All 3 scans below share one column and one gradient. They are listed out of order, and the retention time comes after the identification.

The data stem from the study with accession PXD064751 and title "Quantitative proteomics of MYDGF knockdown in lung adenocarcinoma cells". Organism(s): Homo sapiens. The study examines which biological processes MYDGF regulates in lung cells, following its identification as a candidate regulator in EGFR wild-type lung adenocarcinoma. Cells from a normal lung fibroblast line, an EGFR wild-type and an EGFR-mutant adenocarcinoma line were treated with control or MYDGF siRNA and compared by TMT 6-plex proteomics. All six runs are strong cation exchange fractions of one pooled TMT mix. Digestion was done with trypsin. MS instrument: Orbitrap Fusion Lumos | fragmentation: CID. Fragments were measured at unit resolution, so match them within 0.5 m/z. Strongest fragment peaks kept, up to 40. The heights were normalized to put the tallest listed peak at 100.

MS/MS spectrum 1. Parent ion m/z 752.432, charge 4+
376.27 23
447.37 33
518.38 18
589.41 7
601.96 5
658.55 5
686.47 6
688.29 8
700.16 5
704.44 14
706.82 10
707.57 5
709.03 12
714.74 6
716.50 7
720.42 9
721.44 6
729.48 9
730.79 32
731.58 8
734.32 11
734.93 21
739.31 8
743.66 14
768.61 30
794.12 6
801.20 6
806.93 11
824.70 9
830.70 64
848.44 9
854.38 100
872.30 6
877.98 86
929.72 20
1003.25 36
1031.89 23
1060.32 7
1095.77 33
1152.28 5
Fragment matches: y1 = 376.27, y2 = 447.37, y3 = 518.38, y4 = 589.41, y5-18 = 686.47, y5 = 704.44, b12^2 = 709.03, y13^2 = 739.31, b14^2 = 794.12, b16^2 = 929.72, b17^2 = 1003.25, y19^2 or b18^2 = 1031.89, b19^2 = 1060.32, b20^2 = 1095.77, b21^2 = 1152.28
Best candidate: [+229.1629]-DLVSSLTSGLLTIGDRFGGALDAAAK[+229.1629], probability 99%
Eluted at 51.6 min

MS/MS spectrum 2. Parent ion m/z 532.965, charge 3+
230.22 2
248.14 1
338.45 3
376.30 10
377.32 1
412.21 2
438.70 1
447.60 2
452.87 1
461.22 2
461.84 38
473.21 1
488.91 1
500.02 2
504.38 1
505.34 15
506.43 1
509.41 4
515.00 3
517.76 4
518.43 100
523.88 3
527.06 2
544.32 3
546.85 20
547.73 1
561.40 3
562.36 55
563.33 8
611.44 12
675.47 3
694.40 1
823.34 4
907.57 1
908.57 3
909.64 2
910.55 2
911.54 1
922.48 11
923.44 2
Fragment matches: y4^2 = 338.45, y1 = 376.30, b6^2 = 461.84, y2 = 505.34, y2 M+1 = 506.43, b7^2 = 518.43, precursor-18^3 = 527.06, y3-18 = 544.32, b8^2 = 546.85, y3 = 562.36, y3 M+1 = 563.33, y4 = 675.47, b4 = 694.40, b5 = 823.34, b6 = 922.48, b6 M+1 = 923.44
Best candidate: [+229.1629]-M[+15.9949]M[+15.9949]GLEVLGEK[+229.1629], probability 99%
Eluted at 29.5 min

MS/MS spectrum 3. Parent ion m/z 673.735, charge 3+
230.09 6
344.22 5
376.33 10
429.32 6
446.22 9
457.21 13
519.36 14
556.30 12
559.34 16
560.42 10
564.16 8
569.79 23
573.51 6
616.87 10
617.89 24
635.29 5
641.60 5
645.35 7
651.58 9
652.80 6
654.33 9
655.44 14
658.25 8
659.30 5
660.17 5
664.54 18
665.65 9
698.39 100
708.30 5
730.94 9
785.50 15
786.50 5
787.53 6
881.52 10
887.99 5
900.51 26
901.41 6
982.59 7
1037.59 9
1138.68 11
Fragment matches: b1 = 344.22, y4 = 446.22, b2 = 457.21, y9^2 = 519.36, b3 = 556.30, y5 = 559.34, y10^2 = 569.79, b4-17 or y6-18 = 654.33, y6-17 = 655.44, b11^2 = 730.94, y7 = 785.50, y7 M+1 = 786.50, b12^2 = 787.53, b6 = 881.52, b14^2 = 887.99, y8 = 900.51, y8 M+1 = 901.41, b7 = 982.59, y9 = 1037.59, y10 = 1138.68
Best candidate: [+229.1629]-NLVDPITHDLIISLAR, probability 99%
Eluted at 44.7 min